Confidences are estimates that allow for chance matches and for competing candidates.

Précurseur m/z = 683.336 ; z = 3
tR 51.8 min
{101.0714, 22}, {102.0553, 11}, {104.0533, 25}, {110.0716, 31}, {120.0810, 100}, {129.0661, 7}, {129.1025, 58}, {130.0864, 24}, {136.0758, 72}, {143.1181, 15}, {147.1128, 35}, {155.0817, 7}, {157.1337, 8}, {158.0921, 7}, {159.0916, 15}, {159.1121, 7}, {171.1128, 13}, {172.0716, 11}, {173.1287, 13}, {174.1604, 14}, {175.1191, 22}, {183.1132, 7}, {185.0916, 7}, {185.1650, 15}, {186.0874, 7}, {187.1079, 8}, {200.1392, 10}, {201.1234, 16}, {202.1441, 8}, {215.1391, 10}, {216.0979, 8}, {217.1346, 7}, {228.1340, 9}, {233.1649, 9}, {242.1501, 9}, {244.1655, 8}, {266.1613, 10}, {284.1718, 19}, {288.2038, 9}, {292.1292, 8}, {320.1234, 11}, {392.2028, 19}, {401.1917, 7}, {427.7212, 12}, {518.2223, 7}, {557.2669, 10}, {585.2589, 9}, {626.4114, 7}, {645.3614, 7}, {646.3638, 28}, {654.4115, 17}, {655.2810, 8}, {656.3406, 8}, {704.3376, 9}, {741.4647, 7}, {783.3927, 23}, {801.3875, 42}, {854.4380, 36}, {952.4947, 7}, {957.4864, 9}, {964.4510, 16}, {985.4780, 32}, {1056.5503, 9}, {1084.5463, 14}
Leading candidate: RDEPSVVAMVYPFTGDHK, 99%
Molecular formula: C91H138N24O28S
Bonds covered: 10 of 17
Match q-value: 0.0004
Measured neutral mass: 2046.986 Da
Ions assigned: {"147.1128": "y(1) +K", "284.1718": "y(2) +H", "557.2669": "y(5) +TGD", "704.3376": "y(6) +F", "801.3875": "y(7) +P", "964.4510": "y(8) +Y", "585.2589": "b(5)", "783.3927": "b(7) +VV", "392.2028": "b(7)^2", "854.4380": "b(8) +A", "427.7212": "b(8)^2", "985.4780": "b(9) +M", "1084.5463": "b(10) +V", "129.1025": "y(1)-18", "130.0864": "y(1)-17", "266.1613": "y(2)-18", "957.4864": "a(9)", "1056.5503": "a(10)", "143.1181": "int(VA-28)", "159.1121": "int(SV-28)", "171.1128": "int(VA)", "185.0916": "int(PS)", "187.1079": "int(SV)", "518.2223": "int(PFTGD)", "655.2810": "int(PFTGDH)", "102.0553": "imm(E)", "104.0533": "imm(M)", "110.0716": "imm(H)", "120.0810": "imm(F)", "136.0758": "imm(Y)"}

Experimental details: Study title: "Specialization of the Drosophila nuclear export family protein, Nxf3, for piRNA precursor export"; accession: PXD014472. The specimen is from Drosophila melanogaster. Sample details: strain: w1118; material: ovary; genotype: wild type (control); time: 3-5 days old; treatment: Nxf3 immunoprecipitation; extract: anti-Nxf3 immunoprecipitate, on-bead trypsin digest. Digest: trypsin. Spectra from Q Exactive HF, fragmentation method HCD.